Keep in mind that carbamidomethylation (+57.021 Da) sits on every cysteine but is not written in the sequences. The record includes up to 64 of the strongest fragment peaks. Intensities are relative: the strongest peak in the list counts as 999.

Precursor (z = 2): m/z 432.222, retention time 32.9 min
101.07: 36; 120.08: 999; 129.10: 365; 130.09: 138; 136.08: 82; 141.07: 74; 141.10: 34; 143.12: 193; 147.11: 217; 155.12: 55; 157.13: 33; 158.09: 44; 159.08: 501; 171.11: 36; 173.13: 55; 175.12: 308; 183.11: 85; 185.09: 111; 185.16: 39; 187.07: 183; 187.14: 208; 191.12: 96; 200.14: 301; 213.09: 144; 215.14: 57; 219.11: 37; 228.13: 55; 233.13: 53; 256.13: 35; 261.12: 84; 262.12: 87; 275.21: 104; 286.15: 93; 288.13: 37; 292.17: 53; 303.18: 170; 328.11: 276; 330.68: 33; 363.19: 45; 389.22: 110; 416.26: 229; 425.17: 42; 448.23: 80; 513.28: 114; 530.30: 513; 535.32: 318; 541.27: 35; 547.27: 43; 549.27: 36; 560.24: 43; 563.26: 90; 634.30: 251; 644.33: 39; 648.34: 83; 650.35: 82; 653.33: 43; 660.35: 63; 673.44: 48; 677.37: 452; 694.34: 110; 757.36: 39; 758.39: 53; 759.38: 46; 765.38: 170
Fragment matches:
  175.12 y1 +R
  303.18 y2 +Q
  416.26 y3 +I
  530.30 y4 +N
  677.37 y5 +F
  187.07 b2 +DA
  158.09 y1-NH3
  286.15 y2-NH3
  513.28 y4-NH3
  660.35 y5-NH3
  330.68 y5-NH3^2
  159.08 a2
  191.12 int AF-CO
  200.14 int NI-CO
  219.11 int AF
  228.13 int NI
  262.12 int FN
  101.07 imm(Q)
  120.08 imm(F)
Candidate peptides:
- DAFNIQR	99%
Modified residues: none
Molecular formula: C37H58N12O12
Intensity explained: 50%
Protein: Thromboxane-A synthase (Tbxas1, P36423)
Neutral mass: 862.429 Da
Order not shown by the fragments: D1-A2

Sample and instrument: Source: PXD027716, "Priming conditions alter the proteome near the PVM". Organism(s): Mus musculus. Methanol-fixed infected cells (2 h post-infection) stained for GBP2 and T. gondii; AutoSTOMP 2-photon photo-biotinylation of target regions; urea/SDS lysis, streptavidin bead enrichment, SDS elution, trypsin digestion; label-free LC-MS/MS on Q Exactive HF. Sample conditions: strain: T. gondii ME49 expressing GFP and luciferase; material: bone marrow-derived dendritic cells; treatment: Toxoplasma gondii infection; time: 2 h post-infection. Proteins were subjected to digestion with trypsin. The fragmentation method was HCD, and the measurements were made on Q Exactive HF.